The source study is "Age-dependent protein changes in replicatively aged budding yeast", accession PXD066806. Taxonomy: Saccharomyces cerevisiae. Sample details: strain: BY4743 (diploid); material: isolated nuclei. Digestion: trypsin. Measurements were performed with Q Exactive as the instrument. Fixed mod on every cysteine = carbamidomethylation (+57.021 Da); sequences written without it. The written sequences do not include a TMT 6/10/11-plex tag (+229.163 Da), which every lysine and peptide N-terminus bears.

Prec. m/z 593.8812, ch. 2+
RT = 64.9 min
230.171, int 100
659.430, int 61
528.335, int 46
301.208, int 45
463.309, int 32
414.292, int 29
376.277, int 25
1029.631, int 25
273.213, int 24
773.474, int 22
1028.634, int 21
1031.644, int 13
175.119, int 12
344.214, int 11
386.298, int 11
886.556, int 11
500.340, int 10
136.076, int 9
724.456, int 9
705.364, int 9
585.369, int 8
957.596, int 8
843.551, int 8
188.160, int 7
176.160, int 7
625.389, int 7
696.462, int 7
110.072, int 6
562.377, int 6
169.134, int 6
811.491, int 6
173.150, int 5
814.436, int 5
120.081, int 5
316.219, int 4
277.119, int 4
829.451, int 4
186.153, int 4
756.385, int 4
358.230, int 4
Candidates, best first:
* ALNPVSK, very strong
Chemical formula: C48[13C]8H97N11[15N]2O14; Calculated monoisotopic mass: 1185.7487 Da; Intensity explained: 72%; Bonds covered: 6 of 6; Species: Saccharomyces cerevisiae; Observed mass: 1185.748 Da; Cleavage: one end was not made by the enzyme
Labelled peaks:
230.171 tag ion
273.213 a1
301.208 b1
376.277 y1
386.298 a2
414.292 b2
463.309 y2
500.340 a3
528.335 b3
562.377 y3
585.369 prec-NH3++
625.389 b4
659.430 y4
696.462 a5
724.456 b5
773.474 y5
811.491 b6
886.556 y6